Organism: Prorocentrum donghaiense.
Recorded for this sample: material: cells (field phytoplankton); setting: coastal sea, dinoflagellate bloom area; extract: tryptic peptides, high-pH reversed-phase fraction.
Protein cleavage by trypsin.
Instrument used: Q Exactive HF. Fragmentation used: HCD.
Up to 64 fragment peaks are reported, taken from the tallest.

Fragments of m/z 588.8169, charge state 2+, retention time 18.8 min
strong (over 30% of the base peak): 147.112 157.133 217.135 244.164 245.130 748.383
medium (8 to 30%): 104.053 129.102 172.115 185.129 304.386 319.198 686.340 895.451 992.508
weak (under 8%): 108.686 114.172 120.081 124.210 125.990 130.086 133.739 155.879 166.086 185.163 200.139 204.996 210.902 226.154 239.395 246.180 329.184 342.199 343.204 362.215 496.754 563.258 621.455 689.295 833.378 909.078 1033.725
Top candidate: IAPFGKEDTAK [confident]
Formula: C53H85N13O17 | Precursor error: +0.5 ppm | Explained intensity: 42% | Stretches of unproven order: I1-A2, G5-K6, E7-D8, T9-A10
Peak labels: 147.112 = y1 | 319.198 = y3 | 563.258 = y5 | 748.383 = y7 | 895.451 = y8 | 992.508 = y9 | 496.754 = y9++ | 185.129 = b2 | 129.102 = y1-H2O | 130.086 = y1-NH3 | 200.139 = y2-H2O | 157.133 = a2 | 120.081 = imm F